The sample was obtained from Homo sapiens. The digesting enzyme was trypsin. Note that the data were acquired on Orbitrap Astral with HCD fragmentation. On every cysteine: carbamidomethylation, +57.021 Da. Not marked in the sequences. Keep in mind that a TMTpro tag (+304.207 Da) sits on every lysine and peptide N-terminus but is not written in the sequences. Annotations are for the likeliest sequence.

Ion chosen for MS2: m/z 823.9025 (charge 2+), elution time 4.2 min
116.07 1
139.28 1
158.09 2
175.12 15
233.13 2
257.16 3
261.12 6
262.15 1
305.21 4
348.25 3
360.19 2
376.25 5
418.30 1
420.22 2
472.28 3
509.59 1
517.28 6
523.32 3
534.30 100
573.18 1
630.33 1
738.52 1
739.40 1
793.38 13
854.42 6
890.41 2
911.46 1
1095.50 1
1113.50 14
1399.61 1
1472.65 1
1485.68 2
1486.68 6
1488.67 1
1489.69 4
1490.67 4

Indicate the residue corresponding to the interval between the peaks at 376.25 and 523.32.
The gap comes to 147.07. The residue that fits is phenylalanine (F), residue mass 147.07.

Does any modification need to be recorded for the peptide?
The answer is no.

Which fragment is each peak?
y1-NH3 (158.09); y1 (175.12); internal-PY-CO (233.13); y2-NH3 (257.16); internal-PY (261.12); cleaved tag (305.21); a1 (348.25); internal-PYV (360.19); b1 (376.25); y3-NH3 (420.22); y4-NH3 (517.28); b2 (523.32); y4 (534.30); b4 (739.40); y7 (793.38); b5 (854.42); y8-H2O (890.41); b8-H2O (1095.50); b8 (1113.50)

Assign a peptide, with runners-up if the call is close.
AFSEDGSDPYVR
Probability correct: 99%

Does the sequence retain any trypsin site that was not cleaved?
No missed cleavages.